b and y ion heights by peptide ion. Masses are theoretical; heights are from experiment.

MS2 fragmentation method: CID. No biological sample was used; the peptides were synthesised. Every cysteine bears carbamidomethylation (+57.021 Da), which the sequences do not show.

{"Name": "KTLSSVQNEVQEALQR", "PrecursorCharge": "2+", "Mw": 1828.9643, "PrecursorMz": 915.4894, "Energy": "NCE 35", "peak_list": [[303.178, 11, "y2"], [416.262, 19, "y3"], [430.266, 5, "b4"], [486.759, 3, "y8 2+"], [487.299, 35, "y4"], [517.298, 8, "b5"], [607.822, 5, "b11 2+"], [616.366, 51, "b6"], [657.344, 5, "y11 2+"], [672.344, 5, "b12 2+"], [700.860, 5, "y12 2+"], [707.862, 16, "b13 2+"], [744.425, 65, "b7"], [764.404, 8, "b14 2+"], [800.918, 22, "y14 2+"], [828.434, 16, "b15 2+"], [843.468, 59, "y7"], [851.442, 49, "y15 2+"], [858.468, 22, "b8"], [972.511, 32, "y8"], [987.511, 22, "b9"], [1086.579, 100, "b10"], [1214.638, 100, "b11"], [1313.681, 27, "y11"], [1343.680, 24, "b12"], [1400.713, 35, "y12"], [1414.717, 11, "b13"], [1487.745, 35, "y13"], [1527.801, 14, "b14"], [1600.829, 14, "y14"], [1655.860, 14, "b15"], [1701.877, 5, "y15"]]}

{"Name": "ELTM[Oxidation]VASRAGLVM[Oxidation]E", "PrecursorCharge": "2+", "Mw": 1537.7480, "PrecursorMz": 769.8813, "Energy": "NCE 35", "peak_list": [[295.096, 51, "y2"], [394.164, 38, "y3"], [452.731, 1, "b8 2+"], [488.250, 3, "b9 2+"], [491.217, 2, "b4"], [507.248, 10, "y4"], [516.761, 4, "b10 2+"], [524.776, 2, "y10 2+"], [564.270, 29, "y5"], [573.303, 13, "b11 2+"], [590.285, 10, "b5"], [598.294, 4, "y11 2+"], [622.837, 16, "b12 2+"], [635.307, 23, "y6"], [648.818, 15, "y12 2+"], [661.323, 11, "b6"], [696.355, 49, "b13 2+"], [705.360, 10, "y13 2+"], [748.355, 13, "b7"], [791.408, 12, "y7"], [878.440, 26, "y8"], [904.456, 31, "b8"], [949.477, 30, "y9"], [975.493, 44, "b9"], [1032.514, 22, "b10"], [1048.546, 7, "y10"], [1145.598, 74, "b11"], [1195.581, 3, "y11"], [1244.667, 100, "b12"]]}

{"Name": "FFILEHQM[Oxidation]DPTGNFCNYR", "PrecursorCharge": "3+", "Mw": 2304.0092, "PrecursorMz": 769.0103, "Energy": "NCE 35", "peak_list": [[295.144, 17, "b2"], [338.182, 3, "y2"], [380.166, 3, "y5 2+"], [408.228, 9, "b3"], [437.187, 2, "y6 2+"], [452.225, 7, "y3"], [465.698, 2, "y7 2+"], [516.222, 2, "y8 2+"], [521.312, 3, "b4"], [531.758, 3, "b8 2+"], [564.748, 36, "y9 2+"], [589.271, 18, "b9 2+"], [612.256, 32, "y4"], [622.262, 15, "y10 2+"], [637.797, 3, "b10 2+"], [650.355, 5, "b5"], [688.321, 17, "b11 2+"], [695.779, 5, "y11 2+"], [716.832, 9, "b12 2+"], [759.324, 29, "y5"], [759.809, 19, "y12 2+"], [773.853, 1, "b13 2+"], [787.414, 4, "b6"], [828.338, 13, "y13 2+"], [847.388, 28, "b14 2+"], [873.367, 15, "y6"], [892.859, 22, "y14 2+"], [915.472, 5, "b7"], [927.403, 5, "b15 2+"], [930.389, 28, "y7"], [949.401, 50, "y15 2+"], [984.424, 4, "b16 2+"], [1005.943, 100, "y16 2+"], [1031.436, 7, "y8"], [1062.508, 11, "b8"], [1065.956, 6, "b17 2+"], [1079.478, 7, "y17 2+"], [1128.489, 19, "y9"], [1177.535, 39, "b9"], [1243.516, 4, "y10"], [1375.635, 2, "b11"], [1390.551, 2, "y11"], [1432.657, 1, "b12"], [1546.699, 1, "b13"]]}

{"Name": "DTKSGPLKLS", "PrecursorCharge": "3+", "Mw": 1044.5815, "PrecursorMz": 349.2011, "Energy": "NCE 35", "peak_list": [[106.050, 2, "y1"], [217.082, 10, "b2"], [219.134, 2, "y2"], [245.119, 1, "b5 2+"], [279.186, 41, "y5 2+"], [293.645, 6, "b6 2+"], [307.697, 2, "y6 2+"], [351.213, 2, "y7 2+"], [414.235, 2, "b8 2+"], [415.261, 100, "y8 2+"], [432.209, 1, "b4"], [460.313, 22, "y4"], [465.785, 10, "y9 2+"], [470.777, 36, "b9 2+"], [489.230, 9, "b5"], [557.366, 4, "y5"], [701.419, 2, "y7"]]}

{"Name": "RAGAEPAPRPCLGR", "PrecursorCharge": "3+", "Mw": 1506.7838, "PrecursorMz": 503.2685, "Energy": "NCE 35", "peak_list": [[175.119, 2, "y1"], [345.224, 1, "y3"], [356.204, 4, "b4"], [428.235, 5, "y7 2+"], [453.749, 5, "b9 2+"], [463.753, 2, "y8 2+"], [485.247, 89, "b5"], [512.279, 100, "y9 2+"], [582.299, 1, "b6"], [602.308, 12, "y5"], [638.833, 2, "b12 2+"], [640.830, 4, "y12 2+"], [653.337, 7, "b7"], [667.343, 7, "b13 2+"], [676.349, 14, "y13 2+"]]}

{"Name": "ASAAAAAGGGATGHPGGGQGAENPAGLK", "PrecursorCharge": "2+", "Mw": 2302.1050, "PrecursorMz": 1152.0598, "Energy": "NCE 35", "peak_list": [[443.225, 2, "b6"], [485.308, 10, "y5"], [514.262, 1, "b7"], [599.351, 8, "y6"], [724.337, 2, "b19 2+"], [728.394, 3, "y7"], [756.363, 3, "b11"], [774.382, 2, "y17 2+"], [799.431, 3, "y8"], [838.411, 1, "y19 2+"], [856.452, 8, "y9"], [857.411, 5, "b12"], [866.922, 5, "y20 2+"], [895.432, 9, "y21 2+"], [914.433, 1, "b13"], [930.951, 4, "y22 2+"], [958.436, 2, "b24 2+"], [966.470, 5, "y23 2+"], [984.511, 2, "y10"], [993.954, 3, "b25 2+"], [1001.988, 7, "y24 2+"], [1022.465, 2, "b26 2+"], [1037.507, 5, "y25 2+"], [1041.532, 5, "y11"], [1051.492, 61, "b14"], [1073.025, 4, "y26 2+"], [1079.007, 3, "b27 2+"], [1098.554, 7, "y12"], [1116.541, 3, "y27 2+"], [1155.575, 2, "y13"], [1205.566, 3, "b16"], [1252.628, 100, "y14"], [1262.587, 4, "b17"], [1319.609, 2, "b18"], [1389.687, 7, "y15"], [1446.708, 10, "y16"], [1447.667, 16, "b19"], [1504.689, 2, "b20"], [1547.756, 11, "y17"], [1575.726, 2, "b21"], [1618.793, 3, "y18"], [1675.815, 3, "y19"], [1704.768, 7, "b22"], [1732.836, 4, "y20"], [1789.858, 8, "y21"], [1818.811, 15, "b23"], [1860.895, 4, "y22"], [1931.932, 2, "y23"], [1986.901, 3, "b25"]]}

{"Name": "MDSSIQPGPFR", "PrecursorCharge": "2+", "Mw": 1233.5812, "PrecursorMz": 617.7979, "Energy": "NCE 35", "peak_list": [[247.075, 2, "b2"], [334.107, 1, "b3"], [419.240, 3, "y3"], [421.139, 3, "b4"], [476.262, 3, "y4"], [494.764, 4, "y9 2+"], [534.223, 13, "b5"], [573.314, 100, "y5"], [662.281, 33, "b6"], [701.373, 36, "y6"], [814.457, 7, "y7"], [816.356, 2, "b8"], [901.489, 2, "y8"], [988.521, 7, "y9"], [1060.477, 5, "b10"], [1103.548, 2, "y10"]]}

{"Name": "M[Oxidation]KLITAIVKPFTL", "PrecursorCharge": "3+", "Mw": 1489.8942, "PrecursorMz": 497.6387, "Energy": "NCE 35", "peak_list": [[233.150, 3, "y2"], [302.180, 2, "b5 2+"], [337.699, 8, "b6 2+"], [352.721, 11, "y6 2+"], [380.218, 9, "y3"], [389.222, 2, "b3"], [394.241, 32, "b7 2+"], [409.263, 15, "y7 2+"], [443.775, 18, "b8 2+"], [444.781, 27, "y8 2+"], [477.271, 24, "y4"], [507.823, 2, "b9 2+"], [551.847, 11, "y10 2+"], [603.353, 4, "b5"], [605.366, 15, "y5"], [629.883, 13, "b11 2+"], [672.437, 4, "y12 2+"], [674.391, 22, "b6"], [680.407, 100, "b12 2+"], [704.434, 28, "y6"], [787.475, 6, "b7"], [817.518, 4, "y7"], [886.543, 4, "b8"], [888.555, 2, "y8"]]}

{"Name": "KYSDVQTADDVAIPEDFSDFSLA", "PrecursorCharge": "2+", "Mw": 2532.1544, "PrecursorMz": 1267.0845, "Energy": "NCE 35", "peak_list": [[611.783, 2, "b11 2+"], [786.367, 2, "y7"], [822.399, 2, "b7"], [874.405, 2, "b16 2+"], [893.436, 1, "b8"], [901.394, 1, "y8"], [991.455, 2, "b18 2+"], [1008.463, 3, "b9"], [1030.436, 2, "y9"], [1048.968, 1, "b19 2+"], [1122.503, 2, "b20 2+"], [1123.490, 4, "b10"], [1127.489, 98, "y10"], [1166.019, 2, "b21 2+"], [1222.559, 21, "b11"], [1240.573, 11, "y11"], [1293.596, 10, "b12"], [1311.610, 5, "y12"], [1406.680, 100, "b13"], [1410.679, 2, "y13"], [1632.775, 1, "b15"], [1747.802, 1, "b16"]]}